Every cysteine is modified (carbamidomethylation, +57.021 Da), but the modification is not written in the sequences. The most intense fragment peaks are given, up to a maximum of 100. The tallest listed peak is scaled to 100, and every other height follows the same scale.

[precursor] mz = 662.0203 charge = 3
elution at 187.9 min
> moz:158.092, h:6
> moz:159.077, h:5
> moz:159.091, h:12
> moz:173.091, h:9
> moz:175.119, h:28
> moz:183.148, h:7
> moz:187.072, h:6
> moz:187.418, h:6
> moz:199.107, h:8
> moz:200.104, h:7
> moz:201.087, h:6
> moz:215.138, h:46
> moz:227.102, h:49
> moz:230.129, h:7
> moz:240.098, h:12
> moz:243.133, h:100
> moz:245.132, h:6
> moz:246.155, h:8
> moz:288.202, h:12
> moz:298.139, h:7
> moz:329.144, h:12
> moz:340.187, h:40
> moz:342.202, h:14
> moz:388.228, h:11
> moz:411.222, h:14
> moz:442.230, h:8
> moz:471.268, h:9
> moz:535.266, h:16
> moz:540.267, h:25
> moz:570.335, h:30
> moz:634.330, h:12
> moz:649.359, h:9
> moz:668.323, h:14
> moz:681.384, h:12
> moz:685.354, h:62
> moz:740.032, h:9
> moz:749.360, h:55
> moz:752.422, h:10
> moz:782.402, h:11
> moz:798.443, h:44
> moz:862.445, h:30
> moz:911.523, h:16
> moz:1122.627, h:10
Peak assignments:
175.119,y1
246.155,y2
388.228,y4
535.266,y5
634.330,y6
749.360,y7
862.445,y8
243.133,b2
342.202,b3
681.384,b6
752.422,b7
158.092,y1-17
471.268,y5-64
570.335,y6-64
798.443,y8-64
215.138,a2
173.091,int(AE-28)
199.107,int(PE-28)
201.087,int(AE)
227.102,int(PE)
329.144,int(AEQ)
340.187,int(PEI)
411.222,int(PEIA)
442.230,int(IAEQ)
540.267,int(PEIAE)
668.323,int(PEIAEQ)
Possible peptides:
1. IEVPEIAEQLIDVM[Oxidation]AAAR: almost certain, 99%
Modified residues: oxidation on M14
Molecular formula: C86H146N22O29S
Precursor error: +2.2 ppm
Matched intensity: 75%
Backbone bonds with an ion: 11 of 17
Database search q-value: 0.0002
Protein: Transcription termination/antitermination protein NusA (nusA, Q9HV54)
Position in protein: 213-230
Species: Pseudomonas aeruginosa
Neutral mass: 1983.039 Da

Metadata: The sample material stems from Pseudomonas aeruginosa PAO1. Sample details: material: cells; medium: M9 minimal medium; time: 16 h (mid-log phase). Protein digestion was performed with trypsin. The experiment used Q Exactive as its mass spectrometer.